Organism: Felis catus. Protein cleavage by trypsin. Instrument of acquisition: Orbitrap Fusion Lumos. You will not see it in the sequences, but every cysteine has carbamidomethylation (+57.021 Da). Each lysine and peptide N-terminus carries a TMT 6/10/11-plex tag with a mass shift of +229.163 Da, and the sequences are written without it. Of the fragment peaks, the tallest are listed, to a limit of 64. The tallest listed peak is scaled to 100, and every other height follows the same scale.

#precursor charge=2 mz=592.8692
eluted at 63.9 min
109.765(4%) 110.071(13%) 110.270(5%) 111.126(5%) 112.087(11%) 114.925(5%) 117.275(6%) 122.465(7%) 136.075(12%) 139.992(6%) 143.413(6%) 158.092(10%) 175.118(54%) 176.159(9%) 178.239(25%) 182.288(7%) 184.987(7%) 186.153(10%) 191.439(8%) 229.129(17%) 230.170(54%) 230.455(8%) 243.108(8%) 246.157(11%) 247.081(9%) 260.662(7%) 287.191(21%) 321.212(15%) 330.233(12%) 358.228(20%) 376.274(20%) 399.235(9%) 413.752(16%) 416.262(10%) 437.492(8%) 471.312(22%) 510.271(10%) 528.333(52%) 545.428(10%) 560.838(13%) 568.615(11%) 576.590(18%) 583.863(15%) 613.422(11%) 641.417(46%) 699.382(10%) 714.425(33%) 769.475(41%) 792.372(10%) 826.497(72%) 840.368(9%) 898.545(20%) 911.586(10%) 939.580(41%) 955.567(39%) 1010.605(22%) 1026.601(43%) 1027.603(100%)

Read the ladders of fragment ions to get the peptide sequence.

The precursor is at m/z 592.8692, its charge is 2+, and its neutral mass is 1183.724 Da.

From the C-terminus, the y series, with water plus one proton (19.018) as its origin:
y1 175.118: +156.100 = R
y2 246.157: +71.039 = A
y4 416.262: +170.105 = a gap, perhaps A + V, or G + L/I
y? 714.425: +298.163 = an unread stretch
y? 898.545: +184.120 = a gap, perhaps A + L/I
From: last y ion; to: whole peptide (MH+); difference: 286.19 = G with the terminal +229.16

The b series is read from the N-terminus and starts from a proton (1.007):
b1 287.191: +286.184 = G with the terminal +229.16
b2 358.228: +71.037 = A
b3 471.312: +113.084 = L/I
b4 528.333: +57.021 = G
b5 641.417: +113.084 = L/I
b6 769.475: +128.058 = Q
b7 826.497: +57.022 = G
b8 939.580: +113.083 = L/I
From the last b ion to the whole peptide (MH+, less water): 227.14 = a gap, perhaps A + R, or L/I + N, or Q + V

The peptide in the match is GALGIQGLAR, at 1183.724 Da by calculation. Caveat: nothing in these steps tells L from I.

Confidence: 0.99
Labelled peaks:
112.087 → immonium R-NH3
158.092 → y1-NH3
175.118 → y1
229.129 → y2-NH3
230.170 → whole tag
246.157 → y2
287.191 → b1
330.233 → a2
358.228 → b2
399.235 → y4-NH3
416.262 → y4
471.312 → b3
528.333 → b4
583.863 → prec-H2O++
613.422 → a5
641.417 → b5
714.425 → y7
769.475 → b6
826.497 → b7
898.545 → y9
911.586 → a8
939.580 → b8